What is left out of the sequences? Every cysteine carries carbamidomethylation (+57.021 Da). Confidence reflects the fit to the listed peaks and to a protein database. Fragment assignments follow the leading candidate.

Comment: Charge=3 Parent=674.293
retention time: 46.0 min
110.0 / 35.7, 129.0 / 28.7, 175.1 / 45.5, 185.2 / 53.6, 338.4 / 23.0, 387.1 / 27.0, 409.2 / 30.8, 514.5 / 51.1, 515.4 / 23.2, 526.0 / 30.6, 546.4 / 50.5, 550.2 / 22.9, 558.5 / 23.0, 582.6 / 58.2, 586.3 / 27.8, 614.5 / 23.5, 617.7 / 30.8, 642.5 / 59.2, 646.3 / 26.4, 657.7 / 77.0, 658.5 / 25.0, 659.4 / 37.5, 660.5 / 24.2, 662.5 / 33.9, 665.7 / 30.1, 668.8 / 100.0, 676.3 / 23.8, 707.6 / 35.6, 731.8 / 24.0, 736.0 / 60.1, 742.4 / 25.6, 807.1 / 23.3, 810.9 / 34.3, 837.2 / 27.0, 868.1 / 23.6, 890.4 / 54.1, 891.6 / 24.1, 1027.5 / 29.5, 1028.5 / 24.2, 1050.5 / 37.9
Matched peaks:
175.1  y1+ +R
646.3  y5+
890.4  y7+ +DE
1027.5  y8+ +H
514.5  y8++
614.5  y10++ +SL
657.7  y11++ +S
707.6  y12++ +V
736.0  y13++ +G
387.1  b3-NH3+
110.0  immonium H
891.6  y7+ iso1
1028.5  y8+ iso1
Shortlist:
- QCDFGVSSLHDEDVQER 90%
Chemical formula: C82H125N25O33S | Theoretical neutral mass: 2019.8592 Da | Taxon: Toxoplasma gondii | Measured neutral mass: 2019.857 Da | Residues the ladder does not order: Q1-F4, S8-L9, D11-E12, D13-E16

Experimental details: Taxonomy: Toxoplasma gondii. Cleaved with trypsin. Analysis was carried out on Orbitrap Eclipse. Expect fragment mass errors of up to 0.5 m/z.